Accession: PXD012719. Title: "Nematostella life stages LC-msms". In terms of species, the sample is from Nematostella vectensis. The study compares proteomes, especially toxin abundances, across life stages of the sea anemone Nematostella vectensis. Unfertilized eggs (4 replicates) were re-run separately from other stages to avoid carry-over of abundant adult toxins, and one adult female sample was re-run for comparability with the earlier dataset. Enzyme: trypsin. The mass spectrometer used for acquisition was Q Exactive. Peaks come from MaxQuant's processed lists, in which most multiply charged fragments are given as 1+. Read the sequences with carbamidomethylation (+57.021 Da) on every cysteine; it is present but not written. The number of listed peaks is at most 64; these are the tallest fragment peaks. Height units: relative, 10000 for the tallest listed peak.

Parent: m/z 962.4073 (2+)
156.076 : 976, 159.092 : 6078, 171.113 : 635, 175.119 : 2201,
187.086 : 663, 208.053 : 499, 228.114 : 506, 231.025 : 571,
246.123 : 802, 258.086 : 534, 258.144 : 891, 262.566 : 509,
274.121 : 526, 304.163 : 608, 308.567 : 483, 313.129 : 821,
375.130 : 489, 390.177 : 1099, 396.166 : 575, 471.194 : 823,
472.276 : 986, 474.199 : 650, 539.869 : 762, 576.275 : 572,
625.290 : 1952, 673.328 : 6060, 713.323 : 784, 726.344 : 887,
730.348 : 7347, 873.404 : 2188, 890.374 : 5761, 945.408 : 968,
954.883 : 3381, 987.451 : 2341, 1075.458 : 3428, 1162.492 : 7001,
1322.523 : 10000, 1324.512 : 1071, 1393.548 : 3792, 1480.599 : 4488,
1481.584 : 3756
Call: IGSWSACSNACGPGSQER
Certainty: very high, 99%
Mods: only the fixed ones
Formula: C76H118N26O29S2
Mass error: +0.1 ppm
Backbone bonds with an ion: 13 of 17
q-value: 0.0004
Protein: Peptidase M12B domain-containing protein (NEMVEDRAFT_v1g212947, A7SIU9)
Location: 834-851
Species: Nematostella vectensis
Order not fixed by the main ion series: I1-G2, N9-A10, G14-Q16
Ions assigned:
y(1)+ +R: 175.12
y(2)+ +E: 304.16
y(5)+ +GSQ: 576.28
y(6)+ +P: 673.33
y(7)+ +G: 730.35
y(8)+ +C: 890.37
y(10)+ +NA: 1075.46
y(11)+ +S: 1162.49
y(12)+ +C: 1322.52
y(13)+ +A: 1393.55
y(14)+ +S: 1480.60
b(2)+ +IG: 171.11
b(3)+ +S: 258.14
y(7)-NH3+: 713.32
internal SW-CO: 246.12
internal SW: 274.12
Imm-W: 159.09